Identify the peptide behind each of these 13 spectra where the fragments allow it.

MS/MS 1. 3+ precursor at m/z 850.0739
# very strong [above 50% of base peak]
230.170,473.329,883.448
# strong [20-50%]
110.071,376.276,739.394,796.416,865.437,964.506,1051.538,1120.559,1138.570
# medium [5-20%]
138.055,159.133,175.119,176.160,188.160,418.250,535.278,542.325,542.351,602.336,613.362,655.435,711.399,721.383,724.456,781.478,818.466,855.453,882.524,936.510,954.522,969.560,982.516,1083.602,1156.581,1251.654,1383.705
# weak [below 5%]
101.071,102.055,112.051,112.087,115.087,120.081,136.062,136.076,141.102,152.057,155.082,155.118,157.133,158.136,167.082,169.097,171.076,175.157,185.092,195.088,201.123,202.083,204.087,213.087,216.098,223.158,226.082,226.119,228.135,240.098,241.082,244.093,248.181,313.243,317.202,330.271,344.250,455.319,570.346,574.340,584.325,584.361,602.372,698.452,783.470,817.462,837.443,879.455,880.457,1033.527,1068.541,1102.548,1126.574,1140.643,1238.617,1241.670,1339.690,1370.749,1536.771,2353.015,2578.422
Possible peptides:
- [TMT6plex]-STPSHGSVSSLNSTGS[Phospho]LS[Phospho]PK[TMT6plex], probability 75%
- [TMT6plex]-STPSHGSVSSLNST[Phospho]GSLS[Phospho]PK[TMT6plex], probability 10%
- [TMT6plex]-STPSHGSVSSLNS[Phospho]TGSLS[Phospho]PK[TMT6plex], probability 10%
The doubt is over which residue is modified.
Source protein: Epidermal growth factor receptor substrate 15-like 1 (EPS15L1, Q9UBC2) | Protein's organism: Homo sapiens
Peak assignments for the leading candidate: H immonium = 110.071; PS-H2O internal = 167.082; PS internal = 185.092; HG internal = 195.088; SL internal = 201.123; NS internal = 202.083; LN internal = 228.135; cleaved tag = 230.170; b(1)+ = 317.202; y(1)+ = 376.276; b(2)+ = 418.250; y(2)-H2O+ = 455.319; y(2)+ = 473.329; b(9)++ = 535.278; y(3)-H3PO4+ = 542.351; a(4)+ = 574.340; b(4)-H2O+ = 584.325; b(4)+ = 602.336; y(4)-H3PO4+ = 655.435; a(5)+ = 711.399; b(5)-H2O+ = 721.383; b(5)+ = 739.394; b(6)+ = 796.416; a(7)+ = 855.453; b(7)-H2O+ = 865.437; y(6)-H3PO4+ = 879.455; b(7)+ = 883.448; a(8)+ = 954.522; b(8)-H2O+ = 964.506; b(8)+ = 982.516; b(9)-H2O+ = 1051.538; b(10)-H2O+ = 1138.570; b(10)+ = 1156.581; b(11)-H2O+ = 1251.654; b(12)+ = 1383.705

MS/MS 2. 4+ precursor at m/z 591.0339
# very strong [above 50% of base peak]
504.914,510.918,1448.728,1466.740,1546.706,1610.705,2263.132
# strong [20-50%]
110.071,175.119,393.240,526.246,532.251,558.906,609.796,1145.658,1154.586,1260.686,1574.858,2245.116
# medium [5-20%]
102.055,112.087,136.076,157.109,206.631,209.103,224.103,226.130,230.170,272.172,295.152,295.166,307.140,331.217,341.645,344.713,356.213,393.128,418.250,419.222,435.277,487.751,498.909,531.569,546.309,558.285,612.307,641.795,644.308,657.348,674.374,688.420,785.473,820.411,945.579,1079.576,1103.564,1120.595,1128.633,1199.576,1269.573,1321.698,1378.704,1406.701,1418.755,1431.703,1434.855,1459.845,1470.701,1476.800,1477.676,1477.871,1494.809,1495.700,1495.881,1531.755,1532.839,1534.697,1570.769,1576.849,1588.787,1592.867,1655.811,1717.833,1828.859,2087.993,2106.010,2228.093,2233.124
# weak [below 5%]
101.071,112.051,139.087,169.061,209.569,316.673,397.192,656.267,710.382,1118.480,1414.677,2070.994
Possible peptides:
- [TMT6plex]-TSQEGS[Phospho]SDDAERK[TMT6plex]QER, probability 55%
- [TMT6plex]-TSQEGSS[Phospho]DDAERK[TMT6plex]QER, probability 35%
The doubt is over which residue is modified.
Source protein: Transcriptional regulator ATRX (ATRX, P46100) | Protein's organism: Homo sapiens
Peak assignments for the leading candidate: Q immonium = 101.071; E immonium = 102.055; R-NH3 immonium = 112.087; y(1)-H2O+ = 157.109; y(1)+ = 175.119; cleaved tag = 230.170; b(1)+ = 331.217; b(2)+ = 418.250; b(3)+ = 546.309; y(5)+ = 945.579; b(9)-H3PO4+ = 1118.480; y(7)-NH3+ = 1128.633; y(7)+ = 1145.658; y(8)+ = 1260.686; y(11)-H3PO4+ = 1531.755; y(12)-H3PO4+ = 1588.787; y(13)-H3PO4+ = 1717.833

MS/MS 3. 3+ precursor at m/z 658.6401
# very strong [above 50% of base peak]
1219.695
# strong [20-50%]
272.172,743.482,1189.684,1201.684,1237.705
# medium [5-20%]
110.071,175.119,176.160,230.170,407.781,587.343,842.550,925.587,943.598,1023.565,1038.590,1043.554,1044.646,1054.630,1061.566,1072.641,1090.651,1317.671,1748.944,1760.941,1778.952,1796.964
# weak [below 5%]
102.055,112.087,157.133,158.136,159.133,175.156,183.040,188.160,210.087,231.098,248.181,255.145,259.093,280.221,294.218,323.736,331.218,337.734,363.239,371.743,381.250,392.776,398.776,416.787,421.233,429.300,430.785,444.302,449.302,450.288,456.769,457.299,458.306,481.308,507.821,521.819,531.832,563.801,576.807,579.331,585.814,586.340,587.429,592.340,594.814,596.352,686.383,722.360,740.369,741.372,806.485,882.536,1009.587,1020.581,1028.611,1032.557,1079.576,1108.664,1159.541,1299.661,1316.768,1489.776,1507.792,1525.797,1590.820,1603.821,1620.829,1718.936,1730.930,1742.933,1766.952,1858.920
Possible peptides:
- [TMT6plex]-TLPANRSS[Phospho]PSGASS[Phospho]PR, probability 45%
- [TMT6plex]-TLPANRS[Phospho]SPSGASS[Phospho]PR, probability 20%
- [TMT6plex]-TLPANRSS[Phospho]PS[Phospho]GASSPR, probability 10%
- [TMT6plex]-TLPANRSS[Phospho]PSGAS[Phospho]SPR, probability 5%
The doubt is over which residue is modified.
Peak assignments for the leading candidate: R-NH3 immonium = 112.087; y(1)+ = 175.119; cleaved tag = 230.170; y(2)-NH3+ = 255.145; y(2)+ = 272.172; b(1)+ = 331.218; b(2)+ = 444.302; y(8)-H3PO4+ = 740.369; b(6)+ = 882.536; b(8)-H3PO4+ = 1038.590

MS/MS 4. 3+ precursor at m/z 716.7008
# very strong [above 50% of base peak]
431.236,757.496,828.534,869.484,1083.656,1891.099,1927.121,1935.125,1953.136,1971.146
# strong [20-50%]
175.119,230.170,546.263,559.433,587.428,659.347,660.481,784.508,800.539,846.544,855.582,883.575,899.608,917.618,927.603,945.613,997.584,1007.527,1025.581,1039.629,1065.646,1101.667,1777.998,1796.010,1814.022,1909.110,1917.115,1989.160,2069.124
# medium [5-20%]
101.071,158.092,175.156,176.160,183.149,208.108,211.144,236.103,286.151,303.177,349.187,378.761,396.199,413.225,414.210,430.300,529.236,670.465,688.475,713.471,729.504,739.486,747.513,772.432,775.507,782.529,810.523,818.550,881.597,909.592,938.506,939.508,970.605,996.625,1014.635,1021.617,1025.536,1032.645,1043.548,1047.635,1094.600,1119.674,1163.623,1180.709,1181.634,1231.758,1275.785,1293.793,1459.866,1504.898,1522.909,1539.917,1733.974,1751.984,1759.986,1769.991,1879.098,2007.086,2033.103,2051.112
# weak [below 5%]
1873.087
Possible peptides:
- [TMT6plex]-K[TMT6plex]TSAVS[Phospho]S[Phospho]PLLDQQR, probability 90%
- [TMT6plex]-K[TMT6plex]TS[Phospho]AVSS[Phospho]PLLDQQR, probability 10%
The doubt is over which residue is modified.
PTMs: a TMT 6/10/11-plex tag on the N-terminus, a TMT 6/10/11-plex tag on K1, phosphorylation on S6 and phosphorylation on S7 | Elemental formula: C80[13C]8H154N22[15N]2O33P2 | Mass error: +0.5 ppm | Intensity explained: 37% | Backbone bonds with an ion: 12 of 13 | Source protein: Zinc finger CCCH domain-containing protein 13 (ZC3H13, Q5T200) | Protein's organism: Homo sapiens | Order not shown by the fragments: none
Peak assignments for the leading candidate: Q immonium = 101.071; y(1)-NH3+ = 158.092; y(1)+ = 175.119; cleaved tag = 230.170; y(2)-NH3+ = 286.151; y(2)+ = 303.177; y(3)-H2O+ = 413.225; y(3)-NH3+ = 414.210; y(3)+ = 431.236; y(4)-NH3+ = 529.236; y(4)+ = 546.263; a(1)+ = 559.433; b(1)+ = 587.428; y(5)+ = 659.347; a(2)+ = 660.481; b(2)-H2O+ = 670.465; b(2)+ = 688.475; a(3)+ = 747.513; b(3)-H2O+ = 757.496; y(6)+ = 772.432; b(3)+ = 775.507; a(4)+ = 818.550; b(4)-H2O+ = 828.534; b(4)+ = 846.544; y(7)+ = 869.484; a(5)+ = 917.618; b(5)-H2O+ = 927.603; y(8)-H3PO4+ = 938.506; b(5)+ = 945.613; b(6)-H3PO4+ = 1014.635; b(6)-H2O+ = 1094.600; b(7)-H3PO4+ = 1181.634

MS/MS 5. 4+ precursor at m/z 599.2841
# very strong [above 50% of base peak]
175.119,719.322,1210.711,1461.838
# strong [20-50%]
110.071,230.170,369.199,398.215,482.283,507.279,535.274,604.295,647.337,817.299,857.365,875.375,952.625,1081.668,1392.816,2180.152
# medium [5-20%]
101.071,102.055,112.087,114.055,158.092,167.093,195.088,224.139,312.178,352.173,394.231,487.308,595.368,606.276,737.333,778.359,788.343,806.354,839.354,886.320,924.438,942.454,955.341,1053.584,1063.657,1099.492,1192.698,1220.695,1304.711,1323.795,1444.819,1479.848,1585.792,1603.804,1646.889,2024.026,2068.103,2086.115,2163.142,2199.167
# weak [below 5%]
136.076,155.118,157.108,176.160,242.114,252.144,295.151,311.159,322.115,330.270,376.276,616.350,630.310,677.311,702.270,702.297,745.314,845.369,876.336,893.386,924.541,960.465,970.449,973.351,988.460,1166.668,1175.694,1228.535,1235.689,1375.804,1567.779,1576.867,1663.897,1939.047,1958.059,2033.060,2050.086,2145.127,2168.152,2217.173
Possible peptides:
- [Acetyl]-AQRHS[Phospho]DSS[Phospho]LEEK[TMT6plex]LLGHR, probability 95%
PTMs: acetylation on the N-terminus, phosphorylation on S5, phosphorylation on S8 and a TMT 6/10/11-plex tag on K12 | Elemental formula: C91[13C]4H159N30[15N]O37P2 | Mass error: -0.8 ppm | Intensity explained: 60% | Backbone bonds with an ion: 15 of 16 | Source protein: Rho guanine nucleotide exchange factor 16 (ARHGEF16, Q5VV41) | Protein's organism: Homo sapiens | Order not shown by the fragments: S7-S8
Peak assignments: Q immonium = 101.071; E immonium = 102.055; H immonium = 110.071; R-NH3 immonium = 112.087; b(1)+ = 114.055; y(1)-H2O+ = 157.108; y(1)-NH3+ = 158.092; GH-CO internal = 167.093; y(1)+ = 175.119; GH internal = 195.088; cleaved tag = 230.170; b(2)+ = 242.114; y(2)-NH3+ = 295.151; y(2)+ = 312.178; y(3)-NH3+ = 352.173; y(3)+ = 369.199; b(3)+ = 398.215; y(4)+ = 482.283; EK[TMT6plex] internal = 487.308; a(4)+ = 507.279; b(4)+ = 535.274; y(5)+ = 595.368; b(5)-H3PO4+ = 604.295; EEK[TMT6plex] internal = 616.350; b(5)+ = 702.270; b(6)-H3PO4+ = 719.322; b(7)-H3PO4+ = 806.354; b(6)+ = 817.299; b(7)-H2O+ = 886.320; y(6)+ = 952.625; b(8)-H3PO4+ = 973.351; y(7)-H2O+ = 1063.657; y(7)+ = 1081.668; y(8)-H2O+ = 1192.698; y(8)+ = 1210.711; y(9)+ = 1323.795; y(10)-H3PO4+ = 1392.816; y(11)-H3PO4+ = 1479.848

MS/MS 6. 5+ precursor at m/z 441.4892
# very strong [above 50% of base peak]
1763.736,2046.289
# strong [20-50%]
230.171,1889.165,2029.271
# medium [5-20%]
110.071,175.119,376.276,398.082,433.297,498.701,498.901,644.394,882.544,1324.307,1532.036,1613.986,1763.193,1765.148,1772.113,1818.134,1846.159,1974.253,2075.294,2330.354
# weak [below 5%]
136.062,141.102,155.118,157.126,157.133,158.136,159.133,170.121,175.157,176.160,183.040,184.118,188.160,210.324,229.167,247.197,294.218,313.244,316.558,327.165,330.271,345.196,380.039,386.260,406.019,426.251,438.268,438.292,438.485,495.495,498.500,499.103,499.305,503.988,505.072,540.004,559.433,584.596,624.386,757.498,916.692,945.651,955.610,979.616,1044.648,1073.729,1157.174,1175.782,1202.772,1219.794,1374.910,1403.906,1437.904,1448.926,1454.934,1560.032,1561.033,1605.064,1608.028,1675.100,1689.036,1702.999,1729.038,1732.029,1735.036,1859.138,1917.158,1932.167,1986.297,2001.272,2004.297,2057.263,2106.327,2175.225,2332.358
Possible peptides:
- [TMT6plex]-K[TMT6plex]K[TMT6plex]EEK[TMT6plex]PNGK[TMT6plex], probability 90%
PTMs: a TMT 6/10/11-plex tag on the N-terminus, a TMT 6/10/11-plex tag on K1, a TMT 6/10/11-plex tag on K2, a TMT 6/10/11-plex tag on K5 and a TMT 6/10/11-plex tag on K9 | Elemental formula: C85[13C]20H180N19[15N]5O25 | Mass error: +1.0 ppm | Intensity explained: 13% | Backbone bonds with an ion: 6 of 8 | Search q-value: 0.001 | Source protein: Ribosome-binding protein 1 (RRBP1, Q9P2E9) | Protein's organism: Homo sapiens | Order not shown by the fragments: K2-E3, P6-N7
Peak assignments: cleaved tag = 230.171; b(1)++ = 294.218; y(1)+ = 376.276; y(2)+ = 433.297; a(1)+ = 559.433; y(4)+ = 644.394; a(2)+ = 916.692; b(3)+ = 1073.729; b(4)+ = 1202.772; a(5)+ = 1532.036; b(5)+ = 1560.032; b(5)+ M+1 = 1561.033

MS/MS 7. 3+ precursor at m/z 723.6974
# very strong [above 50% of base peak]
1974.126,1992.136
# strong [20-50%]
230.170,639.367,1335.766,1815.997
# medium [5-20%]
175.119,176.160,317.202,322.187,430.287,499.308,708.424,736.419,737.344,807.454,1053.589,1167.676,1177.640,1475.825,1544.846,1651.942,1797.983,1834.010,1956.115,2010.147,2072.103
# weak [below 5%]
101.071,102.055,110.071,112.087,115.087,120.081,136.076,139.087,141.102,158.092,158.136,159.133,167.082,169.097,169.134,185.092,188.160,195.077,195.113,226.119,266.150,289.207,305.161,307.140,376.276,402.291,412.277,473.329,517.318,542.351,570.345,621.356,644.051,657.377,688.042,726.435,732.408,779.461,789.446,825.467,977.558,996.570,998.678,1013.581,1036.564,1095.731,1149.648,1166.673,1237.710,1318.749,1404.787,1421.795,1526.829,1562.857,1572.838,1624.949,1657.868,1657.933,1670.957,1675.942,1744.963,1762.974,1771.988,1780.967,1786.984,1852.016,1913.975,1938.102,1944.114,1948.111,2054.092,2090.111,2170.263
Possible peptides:
- [TMT6plex]-SLS[Phospho]AS[Phospho]PALGSTK[TMT6plex]EFR, probability 99%
PTMs: a TMT 6/10/11-plex tag on the N-terminus, phosphorylation on S3, phosphorylation on S5 and a TMT 6/10/11-plex tag on K12 | Elemental formula: C83[13C]8H153N21[15N]2O33P2 | Mass error: +0.8 ppm | Intensity explained: 22% | Backbone bonds with an ion: 9 of 14 | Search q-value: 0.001 | Source protein: NAD kinase (NADK, O95544) | Protein's organism: Homo sapiens | Order not shown by the fragments: S3-P6, S10-K12
Peak assignments: E immonium = 102.055; R-NH3 immonium = 112.087; F immonium = 120.081; y(1)-NH3+ = 158.092; y(1)+ = 175.119; y(3)++ = 226.119; cleaved tag = 230.170; a(1)+ = 289.207; y(2)-NH3+ = 305.161; b(1)+ = 317.202; y(2)+ = 322.187; a(2)+ = 402.291; b(2)-H2O+ = 412.277; b(2)+ = 430.287; b(3)-H3PO4+ = 499.308; b(4)-H3PO4+ = 570.345; b(5)-H3PO4+ = 737.344; y(6)+ = 996.570; y(7)-NH3+ = 1036.564; y(7)+ = 1053.589; y(8)-NH3+ = 1149.648; y(8)+ = 1166.673; y(9)+ = 1237.710

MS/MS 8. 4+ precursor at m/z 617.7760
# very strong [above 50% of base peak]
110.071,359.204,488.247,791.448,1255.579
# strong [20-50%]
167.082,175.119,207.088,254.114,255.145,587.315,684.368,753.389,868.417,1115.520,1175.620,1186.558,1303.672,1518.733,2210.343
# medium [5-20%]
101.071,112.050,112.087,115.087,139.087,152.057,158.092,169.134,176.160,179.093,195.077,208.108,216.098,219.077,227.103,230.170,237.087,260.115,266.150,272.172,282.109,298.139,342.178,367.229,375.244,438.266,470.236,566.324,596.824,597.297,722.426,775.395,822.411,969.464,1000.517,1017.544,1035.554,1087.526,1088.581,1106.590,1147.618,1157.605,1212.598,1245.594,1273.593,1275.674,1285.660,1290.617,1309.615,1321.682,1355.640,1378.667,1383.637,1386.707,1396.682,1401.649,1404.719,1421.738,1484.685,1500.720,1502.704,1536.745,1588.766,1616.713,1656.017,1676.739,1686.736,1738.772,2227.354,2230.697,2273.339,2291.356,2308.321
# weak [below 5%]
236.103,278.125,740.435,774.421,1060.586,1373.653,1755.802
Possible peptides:
- [TMT6plex]-HAQRS[Phospho]PEASQTDS[Phospho]PVESPR, probability 85%
- [TMT6plex]-HAQRSPEAS[Phospho]QTDS[Phospho]PVESPR, probability 15%
The doubt is over which residue is modified.
PTMs: a TMT 6/10/11-plex tag on the N-terminus, phosphorylation on S5 and phosphorylation on S13 | Elemental formula: C92[13C]4H157N30[15N]O41P2 | Mass error: +0.6 ppm | Intensity explained: 63% | Backbone bonds with an ion: 15 of 18 | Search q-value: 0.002 | Source protein: Tight junction protein ZO-3 (TJP3, O95049) | Protein's organism: Homo sapiens | Order not shown by the fragments: S5-E7, D12-S13
Peak assignments for the leading candidate: Q immonium = 101.071; H immonium = 110.071; R-NH3 immonium = 112.087; y(1)-NH3+ = 158.092; y(1)+ = 175.119; SQ internal = 216.098; PE internal = 227.103; cleaved tag = 230.170; y(2)-NH3+ = 255.145; y(2)+ = 272.172; PEA internal = 298.139; y(3)-NH3+ = 342.178; y(3)+ = 359.204; b(1)+ = 367.229; b(2)+ = 438.266; y(4)-H2O+ = 470.236; y(4)+ = 488.247; b(3)+ = 566.324; y(5)+ = 587.315; y(6)+ = 684.368; b(4)+ = 722.426; y(7)-H3PO4+ = 753.389; b(5)-H3PO4+ = 791.448; y(8)-H3PO4+ = 868.417; b(7)-H3PO4+ = 1017.544; a(7)+ = 1087.526; b(8)-H3PO4+ = 1088.581; b(7)+ = 1115.520; b(9)-H3PO4+ = 1175.620; b(8)+ = 1186.558; a(9)+ = 1245.594; b(9)-H2O+ = 1255.579; b(9)+ = 1273.593; b(10)-H3PO4+ = 1303.672; a(10)+ = 1373.653; b(10)-H2O+ = 1383.637; b(10)+ = 1401.649; b(11)-H3PO4+ = 1404.719; b(11)-H2O+ = 1484.685; b(11)+ = 1502.704; b(13)-H3PO4+ = 1686.736

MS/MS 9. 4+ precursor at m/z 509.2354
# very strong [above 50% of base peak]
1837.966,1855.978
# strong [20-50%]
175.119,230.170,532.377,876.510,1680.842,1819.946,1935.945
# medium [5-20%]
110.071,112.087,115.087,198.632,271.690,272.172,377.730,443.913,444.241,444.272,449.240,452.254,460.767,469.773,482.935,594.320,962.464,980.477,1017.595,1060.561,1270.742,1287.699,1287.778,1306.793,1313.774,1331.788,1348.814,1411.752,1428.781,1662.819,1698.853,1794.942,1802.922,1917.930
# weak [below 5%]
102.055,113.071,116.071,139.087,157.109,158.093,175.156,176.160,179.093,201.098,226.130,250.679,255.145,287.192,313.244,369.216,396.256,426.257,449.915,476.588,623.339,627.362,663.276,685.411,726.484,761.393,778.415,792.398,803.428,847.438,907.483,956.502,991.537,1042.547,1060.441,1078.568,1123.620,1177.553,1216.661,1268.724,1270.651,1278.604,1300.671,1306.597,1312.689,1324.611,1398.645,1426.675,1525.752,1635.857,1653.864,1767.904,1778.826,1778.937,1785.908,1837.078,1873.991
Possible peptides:
- [TMT6plex]-GHS[Phospho]ERS[Phospho]DTNEK[TMT6plex]R, probability 99%
PTMs: a TMT 6/10/11-plex tag on the N-terminus, phosphorylation on S3, phosphorylation on S6 and a TMT 6/10/11-plex tag on K11 | Elemental formula: C70[13C]8H132N24[15N]2O33P2 | Mass error: -0.5 ppm | Intensity explained: 20% | Backbone bonds with an ion: 5 of 11 | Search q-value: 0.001 | Source protein: NK-tumor recognition protein (NKTR, P30414) | Protein's organism: Homo sapiens | Order not shown by the fragments: H2-S6, T8-E10
Peak assignments: E immonium = 102.055; H immonium = 110.071; R-NH3 immonium = 112.087; y(1)-H2O+ = 157.109; y(1)-NH3+ = 158.093; y(1)+ = 175.119; cleaved tag = 230.170; b(1)+ = 287.192; a(2)+ = 396.256; y(2)+ = 532.377; b(5)-H3PO4+ = 778.415; y(5)+ = 876.510; y(6)+ = 991.537; b(7)-H3PO4+ = 1060.441; y(7)-H3PO4+ = 1060.561; y(8)-H3PO4+ = 1216.661

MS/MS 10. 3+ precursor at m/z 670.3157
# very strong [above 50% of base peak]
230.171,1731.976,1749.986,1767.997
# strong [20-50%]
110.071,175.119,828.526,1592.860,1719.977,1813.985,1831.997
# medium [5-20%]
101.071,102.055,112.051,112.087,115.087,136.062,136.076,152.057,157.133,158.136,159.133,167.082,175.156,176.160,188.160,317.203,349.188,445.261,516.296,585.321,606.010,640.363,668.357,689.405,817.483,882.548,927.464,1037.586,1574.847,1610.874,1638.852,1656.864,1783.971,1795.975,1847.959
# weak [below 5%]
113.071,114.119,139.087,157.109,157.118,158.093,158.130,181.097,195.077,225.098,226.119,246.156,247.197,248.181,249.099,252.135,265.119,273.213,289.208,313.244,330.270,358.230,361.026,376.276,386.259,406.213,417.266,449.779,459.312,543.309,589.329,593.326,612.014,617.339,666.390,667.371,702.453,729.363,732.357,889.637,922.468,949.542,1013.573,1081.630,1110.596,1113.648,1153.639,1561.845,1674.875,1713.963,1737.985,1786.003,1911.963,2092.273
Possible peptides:
- [TMT6plex]-SGAAS[Phospho]M[Oxidation]PSS[Phospho]PK[TMT6plex]QAR, probability 75%
- [TMT6plex]-SGAAS[Phospho]M[Oxidation]PS[Phospho]SPK[TMT6plex]QAR, probability 10%
The doubt is over which residue is modified.
Source protein: Pleckstrin homology-like domain family B member 2 (PHLDB2, Q86SQ0) | Protein's organism: Homo sapiens
Peak assignments for the leading candidate: Q immonium = 101.071; R-NH3 immonium = 112.087; y(1)-H2O+ = 157.109; y(1)-NH3+ = 158.093; y(1)+ = 175.119; cleaved tag = 230.171; y(2)+ = 246.156; a(1)+ = 289.208; b(1)+ = 317.203; a(3)+ = 417.266; b(3)+ = 445.261; b(4)+ = 516.296; b(5)-H3PO4+ = 585.321; b(6)-H3PO4+ = 732.357; y(5)+ = 828.526; y(8)-H3PO4+ = 1081.630

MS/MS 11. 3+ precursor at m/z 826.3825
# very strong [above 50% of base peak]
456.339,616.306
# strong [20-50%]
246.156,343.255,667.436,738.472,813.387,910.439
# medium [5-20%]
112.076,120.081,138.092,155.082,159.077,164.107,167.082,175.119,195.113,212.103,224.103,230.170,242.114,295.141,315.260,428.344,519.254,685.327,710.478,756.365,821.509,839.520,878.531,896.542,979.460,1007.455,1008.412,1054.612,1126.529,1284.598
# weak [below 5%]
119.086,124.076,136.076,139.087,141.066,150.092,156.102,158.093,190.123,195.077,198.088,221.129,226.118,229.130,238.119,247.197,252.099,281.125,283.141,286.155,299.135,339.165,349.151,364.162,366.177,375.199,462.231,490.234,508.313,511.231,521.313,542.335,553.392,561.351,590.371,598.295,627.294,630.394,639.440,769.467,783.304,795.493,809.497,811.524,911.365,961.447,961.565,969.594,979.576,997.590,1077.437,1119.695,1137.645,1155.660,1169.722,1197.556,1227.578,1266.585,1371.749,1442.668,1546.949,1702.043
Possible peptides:
- [TMT6plex]-LIPNATGTGTFS[Phospho]PGAS[Phospho]PGSEAR, probability 99%
PTMs: a TMT 6/10/11-plex tag on the N-terminus, phosphorylation on S12 and phosphorylation on S16 | Elemental formula: C97[13C]4H164N27[15N]O40P2 | Mass error: +0.7 ppm | Intensity explained: 77% | Backbone bonds with an ion: 19 of 21 | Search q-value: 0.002 | Source protein: Serine/threonine-protein kinase N1 (PKN1, Q16512) | Protein's organism: Homo sapiens | Order not shown by the fragments: F11-S12, G14-A15
Peak assignments: F immonium = 120.081; TG-H2O internal = 141.066; PG internal = 155.082; y(1)-NH3+ = 158.093; TG internal = 159.077; y(1)+ = 175.119; PN internal = 212.103; PGS-H2O internal = 224.103; PGA internal = 226.118; y(2)-NH3+ = 229.130; cleaved tag = 230.170; PGS internal = 242.114; y(2)+ = 246.156; PNA internal = 283.141; a(1)+ = 315.260; b(1)+ = 343.255; y(3)+ = 375.199; a(2)+ = 428.344; b(2)+ = 456.339; y(4)+ = 462.231; y(5)+ = 519.254; b(3)+ = 553.392; y(6)-H2O+ = 598.295; y(6)+ = 616.306; a(4)+ = 639.440; b(4)+ = 667.436; y(7)-H3PO4+ = 685.327; a(5)+ = 710.478; b(5)+ = 738.472; y(8)-H3PO4+ = 756.365; y(7)+ = 783.304; a(6)+ = 811.524; y(9)-H3PO4+ = 813.387; b(6)-H2O+ = 821.509; b(6)+ = 839.520; b(7)-H2O+ = 878.531; b(7)+ = 896.542; y(10)-H3PO4+ = 910.439; y(9)+ = 911.365; a(8)+ = 969.594; b(8)-H2O+ = 979.576; b(8)+ = 997.590; y(10)+ = 1008.412; b(9)+ = 1054.612; y(11)-H3PO4+ = 1077.437; b(10)-H2O+ = 1137.645; b(10)+ = 1155.660; b(12)-H3PO4+ = 1371.749

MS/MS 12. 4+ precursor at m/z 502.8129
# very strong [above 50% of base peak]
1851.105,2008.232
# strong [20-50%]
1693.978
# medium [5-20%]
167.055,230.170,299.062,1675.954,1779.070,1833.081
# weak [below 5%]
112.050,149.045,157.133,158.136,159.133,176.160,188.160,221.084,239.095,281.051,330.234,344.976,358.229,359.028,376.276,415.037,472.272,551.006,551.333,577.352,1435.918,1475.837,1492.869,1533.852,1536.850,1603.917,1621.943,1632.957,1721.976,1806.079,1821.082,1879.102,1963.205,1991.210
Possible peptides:
- [TMT6plex]-QNTGSK[TMT6plex]K[TMT6plex]SNK[TMT6plex], probability 90%
PTMs: a TMT 6/10/11-plex tag on the N-terminus, a TMT 6/10/11-plex tag on K6, a TMT 6/10/11-plex tag on K7 and a TMT 6/10/11-plex tag on K10 | Elemental formula: C75[13C]16H158N20[15N]4O25 | Mass error: -1.2 ppm | Intensity explained: 34% | Backbone bonds with an ion: 5 of 9 | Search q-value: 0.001 | Source protein: Heterogeneous nuclear ribonucleoprotein U (HNRNPU, Q00839) | Protein's organism: Homo sapiens | Order not shown by the fragments: G4-K7, S8-N9
Peak assignments: cleaved tag = 230.170; a(1)+ = 330.234; b(1)+ = 358.229; y(1)+ = 376.276; b(2)+ = 472.272; y(9)+++ = 551.006; y(3)+ = 577.352; y(7)+ = 1435.918; b(9)+ = 1632.957; precursor+ = 2008.232

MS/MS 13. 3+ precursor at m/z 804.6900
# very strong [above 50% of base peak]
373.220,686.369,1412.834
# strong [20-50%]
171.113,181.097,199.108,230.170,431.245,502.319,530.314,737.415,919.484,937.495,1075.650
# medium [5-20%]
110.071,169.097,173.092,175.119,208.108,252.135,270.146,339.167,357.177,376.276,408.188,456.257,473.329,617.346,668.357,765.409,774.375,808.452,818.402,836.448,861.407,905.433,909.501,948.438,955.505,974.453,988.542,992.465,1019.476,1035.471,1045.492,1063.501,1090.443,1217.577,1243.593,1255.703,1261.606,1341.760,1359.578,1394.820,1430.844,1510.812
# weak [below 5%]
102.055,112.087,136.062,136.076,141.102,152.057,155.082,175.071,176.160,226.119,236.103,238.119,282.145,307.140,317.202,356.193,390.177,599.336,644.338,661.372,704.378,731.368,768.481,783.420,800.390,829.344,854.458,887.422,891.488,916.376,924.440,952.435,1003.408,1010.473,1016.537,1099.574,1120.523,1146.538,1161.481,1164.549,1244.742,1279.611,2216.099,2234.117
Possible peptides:
- [TMT6plex]-SNVSS[Phospho]PATPTASSSSSTT[Phospho]PTR, probability 90%
PTMs: a TMT 6/10/11-plex tag on the N-terminus, phosphorylation on S5 and phosphorylation on T18 | Elemental formula: C88[13C]4H157N26[15N]O44P2 | Mass error: +1.0 ppm | Intensity explained: 41% | Backbone bonds with an ion: 13 of 20 | Source protein: TP53-binding protein 1 (TP53BP1, Q12888) | Protein's organism: Homo sapiens | Order not shown by the fragments: S5-A7, P9-T10, S15-T18, P19-T20
Peak assignments: R-NH3 immonium = 112.087; y(1)+ = 175.119; cleaved tag = 230.170; PAT-H2O internal = 252.135; PAT internal = 270.146; b(1)+ = 317.202; y(3)-NH3+ = 356.193; PTAS internal = 357.177; y(3)+ = 373.220; b(2)+ = 431.245; y(4)-H3PO4+ = 456.257; a(3)+ = 502.319; b(3)+ = 530.314; b(4)-H2O+ = 599.336; b(4)+ = 617.346; y(6)-H3PO4+ = 644.338; b(5)-H3PO4+ = 686.369; y(7)-H3PO4+ = 731.368; b(6)-H3PO4+ = 783.420; y(8)-H3PO4+ = 818.402; y(7)+ = 829.344; b(7)-H3PO4+ = 854.458; y(9)-H3PO4+ = 905.433; y(8)+ = 916.376; a(7)+ = 924.440; b(7)+ = 952.435; b(8)-H3PO4+ = 955.505; y(10)-H3PO4+ = 992.465; y(9)+ = 1003.408; b(8)-H2O+ = 1035.471; y(11)-H3PO4+ = 1063.501; y(10)+ = 1090.443; y(11)+ = 1161.481; y(12)-H3PO4+ = 1164.549; y(13)-H3PO4+ = 1261.606; y(13)+ = 1359.578

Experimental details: Sample from Homo sapiens. Sorted SFTPCtdTomato+ iAEC2s on day 113; guanidinium lysis, trypsin digestion, TMT-11plex labelling, high-pH reverse-phase fractionation into 12 fractions, Fe-NTA phosphopeptide enrichment; nanoLC-MS/MS on Q Exactive HF-X with HCD. Protein digestion was performed with trypsin. MS used: Q Exactive HF-X. Processing: isotope clusters collapsed and converted to charge 1; other peaks left as measured.